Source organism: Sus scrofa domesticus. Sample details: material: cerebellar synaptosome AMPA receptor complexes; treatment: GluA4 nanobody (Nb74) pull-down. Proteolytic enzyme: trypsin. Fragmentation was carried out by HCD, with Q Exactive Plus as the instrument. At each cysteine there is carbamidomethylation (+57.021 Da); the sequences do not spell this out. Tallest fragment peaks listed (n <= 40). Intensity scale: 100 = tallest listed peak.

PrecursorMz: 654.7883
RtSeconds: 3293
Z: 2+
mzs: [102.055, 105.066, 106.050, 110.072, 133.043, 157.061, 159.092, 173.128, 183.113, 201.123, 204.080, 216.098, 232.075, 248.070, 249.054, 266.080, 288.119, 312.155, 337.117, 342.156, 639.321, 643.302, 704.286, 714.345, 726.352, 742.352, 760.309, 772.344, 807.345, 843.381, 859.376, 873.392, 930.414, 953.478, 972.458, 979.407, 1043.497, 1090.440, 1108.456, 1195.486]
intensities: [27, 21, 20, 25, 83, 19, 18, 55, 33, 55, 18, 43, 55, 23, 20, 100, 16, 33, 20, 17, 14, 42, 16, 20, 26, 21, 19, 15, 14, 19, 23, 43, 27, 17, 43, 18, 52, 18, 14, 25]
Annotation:
102.055: Imm-E
106.050: y1
110.072: Imm-H
133.043: Imm-C(cam)
173.128: a2
183.113: b2-H2O
201.123: b2
204.080: int AC-CO
232.075: int AC
248.070: y2-H2O
266.080: y2
288.119: int SEA
312.155: b3-H2O
337.117: y3
342.156: int GFH
704.286: y6
742.352: b7
873.392: b8
972.458: b9
979.407: y9
1043.497: b10
1090.440: y10-H2O
1108.456: y10
1195.486: y11
Top hit: LSEAGFHMVACS 0.99
PTMs: only the fixed ones
Chemical formula: C55H85N15O18S2
Mass error: -1.4 ppm
Cleavages seen: 9 of 11